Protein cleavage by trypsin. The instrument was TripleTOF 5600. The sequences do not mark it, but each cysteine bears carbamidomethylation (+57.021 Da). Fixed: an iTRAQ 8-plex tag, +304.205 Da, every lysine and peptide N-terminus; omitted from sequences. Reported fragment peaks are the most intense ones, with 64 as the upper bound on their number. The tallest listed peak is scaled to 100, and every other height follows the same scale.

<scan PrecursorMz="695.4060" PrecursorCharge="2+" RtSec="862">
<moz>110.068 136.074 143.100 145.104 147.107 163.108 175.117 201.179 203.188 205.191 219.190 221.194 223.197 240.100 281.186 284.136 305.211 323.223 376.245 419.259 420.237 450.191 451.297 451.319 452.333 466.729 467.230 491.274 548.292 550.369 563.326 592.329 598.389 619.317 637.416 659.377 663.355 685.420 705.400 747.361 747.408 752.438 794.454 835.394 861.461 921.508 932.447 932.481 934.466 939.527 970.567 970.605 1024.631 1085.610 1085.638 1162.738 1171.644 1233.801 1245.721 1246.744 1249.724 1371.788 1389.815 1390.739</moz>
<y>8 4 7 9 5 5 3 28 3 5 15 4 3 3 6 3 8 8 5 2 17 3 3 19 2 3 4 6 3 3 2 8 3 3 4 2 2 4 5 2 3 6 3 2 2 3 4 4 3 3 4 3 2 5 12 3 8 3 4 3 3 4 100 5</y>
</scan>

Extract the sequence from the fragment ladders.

The 2+ precursor ion, m/z 695.4060, has neutral mass 1388.797 Da.

Take water plus a proton (19.018) as the start and read the y series from the C-terminus:
y1 451.319: +432.301 = K(+304.21)
y2 598.389: +147.070 = F
y3 685.420: +87.031 = S
y? 970.605: +285.185 = a gap of unknown composition
End of the y ladder to MH+: 419.20 = D with the terminal +304.21

b ladder from the N-terminus, baseline proton = 1.007:
b1 420.237: +419.230 = D with the terminal +304.21
b2 491.274: +71.037 = A
b3 592.329: +101.055 = T
b4 705.400: +113.071 = L/I
(MH+ - H2O) less the final b ion: 666.39 = a gap of unknown composition

With a calculated mass of 1388.812 Da, DATISFK is the matched peptide. The mass differences alone cannot distinguish L from I.

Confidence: firm
Matched peaks:
y1 451.319
y2 598.389
y3 685.420
y6 970.605
b1 420.237
b2 491.274
b3 592.329
b4 705.400
b6 939.527
b6-H2O 921.508
p 1389.815
tag ion 305.211